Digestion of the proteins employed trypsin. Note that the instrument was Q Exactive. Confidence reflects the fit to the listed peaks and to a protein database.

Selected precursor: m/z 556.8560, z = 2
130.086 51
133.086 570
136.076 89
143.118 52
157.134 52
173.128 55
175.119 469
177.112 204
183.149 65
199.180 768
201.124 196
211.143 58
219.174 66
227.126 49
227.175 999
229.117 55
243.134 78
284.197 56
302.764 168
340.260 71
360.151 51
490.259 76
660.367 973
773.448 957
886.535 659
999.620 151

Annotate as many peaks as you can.
b2 227.175, y6 660.367, y7 773.448, a2 199.180, y8 886.535, y1 175.119, internal LS 201.124, y9 999.620, y4 490.259, b3 340.260, internal ILG 284.197, internal LS-CO 173.128, y3-NH3 360.151

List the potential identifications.
ILILGLLSN[Deamidated]R, probable, 95%